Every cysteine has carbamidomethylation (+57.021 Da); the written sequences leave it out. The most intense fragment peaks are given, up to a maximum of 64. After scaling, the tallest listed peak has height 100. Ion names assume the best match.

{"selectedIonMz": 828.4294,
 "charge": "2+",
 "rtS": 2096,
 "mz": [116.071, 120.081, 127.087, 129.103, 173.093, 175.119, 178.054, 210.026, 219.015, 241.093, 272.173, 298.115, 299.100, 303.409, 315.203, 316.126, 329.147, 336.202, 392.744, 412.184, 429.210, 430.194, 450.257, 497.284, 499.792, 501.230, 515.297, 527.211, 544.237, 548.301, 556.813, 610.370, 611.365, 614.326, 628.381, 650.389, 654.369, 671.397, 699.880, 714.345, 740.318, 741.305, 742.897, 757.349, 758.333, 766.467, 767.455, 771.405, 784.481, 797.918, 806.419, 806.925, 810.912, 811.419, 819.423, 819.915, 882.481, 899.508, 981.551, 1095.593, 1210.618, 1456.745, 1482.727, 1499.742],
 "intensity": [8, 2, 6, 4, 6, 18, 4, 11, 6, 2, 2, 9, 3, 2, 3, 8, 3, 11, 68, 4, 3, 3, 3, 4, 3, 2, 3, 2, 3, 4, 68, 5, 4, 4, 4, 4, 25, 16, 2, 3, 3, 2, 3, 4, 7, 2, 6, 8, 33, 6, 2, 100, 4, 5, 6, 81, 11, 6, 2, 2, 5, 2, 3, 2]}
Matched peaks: y1 175.12 | y6 671.40 | y7 784.48 | y8 899.51 | y8^2+ 450.26 | y9^2+ 499.79 | y10^2+ 556.81 | y11^2+ 614.33 | y14^2+ 742.90 | y15^2+ 771.41 | b4 316.13 | b5 429.21 | b6 544.24 | b8 757.35 | y6-NH3 654.37 | y7-H2O 766.47 | y7-NH3 767.46 | y8-NH3 882.48 | y9-NH3 981.55 | y10-NH3 1095.59 | y10-NH3^2+ 548.30 | y11-NH3 1210.62 | b3-H2O 241.09 | b4-H2O 298.12 | b8-NH3 740.32 | p-H2O^2+ 819.42 | p-NH3^2+ 819.92 | int(AT) 173.09 | int(DNV) 329.15 | int(PAATR) 497.28
Top candidate: [Carbamyl]-AGSGLDNVDIPAATRR
Match confidence: 80%
Other contenders: something unlisted (prob. 20%)
Observed mass: 1654.844 Da

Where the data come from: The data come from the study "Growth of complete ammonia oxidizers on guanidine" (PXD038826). Taxonomy: Candidatus Nitrospira inopinata. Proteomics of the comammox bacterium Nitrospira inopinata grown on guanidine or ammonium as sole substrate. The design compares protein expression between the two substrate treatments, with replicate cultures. The digestion used trypsin. Note that the data were acquired on Q Exactive HF with HCD fragmentation.